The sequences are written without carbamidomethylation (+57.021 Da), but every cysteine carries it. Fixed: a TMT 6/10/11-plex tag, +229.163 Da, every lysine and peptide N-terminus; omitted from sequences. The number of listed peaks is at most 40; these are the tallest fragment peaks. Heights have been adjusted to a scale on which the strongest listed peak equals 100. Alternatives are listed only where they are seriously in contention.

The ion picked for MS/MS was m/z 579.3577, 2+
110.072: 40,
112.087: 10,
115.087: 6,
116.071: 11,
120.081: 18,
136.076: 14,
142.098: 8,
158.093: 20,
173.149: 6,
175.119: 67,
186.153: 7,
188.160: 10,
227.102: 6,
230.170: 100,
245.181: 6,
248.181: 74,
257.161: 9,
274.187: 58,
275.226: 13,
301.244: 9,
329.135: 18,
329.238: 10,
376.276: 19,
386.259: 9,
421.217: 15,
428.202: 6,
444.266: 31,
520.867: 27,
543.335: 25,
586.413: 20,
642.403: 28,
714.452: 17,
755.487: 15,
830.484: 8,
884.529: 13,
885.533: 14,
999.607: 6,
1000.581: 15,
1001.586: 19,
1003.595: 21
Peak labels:
230.170 cleaved tag
175.119 y1
274.187 y2
444.266 b2
642.403 b4
543.335 b3
158.093 y1-17
714.452 y6
755.487 b5
885.533 b6+i
884.529 b6
112.087 R-17 immonium
329.238 b1
301.244 a1
257.161 y2-17
Best hit: VDVVLEVR
Estimated confidence: high, 99%
Runners-up: none close
Monoisotopic mass: 1156.7019 Da
Error: -0.9 ppm
Matched intensity: 51%
Cleavages seen: 7 of 7
Protein match: Ribosome biogenesis GTPase A (Synpcc7942_1114, Q31P75)
Protein positions: 27-34
Species: Synechococcus elongatus
Precursor neutral mass: 1156.701 Da

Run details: The specimen is from Synechococcus elongatus PCC 7942 = FACHB-805. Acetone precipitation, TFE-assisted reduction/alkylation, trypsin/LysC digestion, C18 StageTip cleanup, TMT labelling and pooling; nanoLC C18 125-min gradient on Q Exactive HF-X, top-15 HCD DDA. Experimental condition: strain: PCC 7942; method: TMT labelling, nanoLC-MS/MS Q Exactive HF-X, HCD DDA; mixed conditions: uninduced, 2 h induced, 4 h induced degron system (3 replicates each). Digestion was done with trypsin.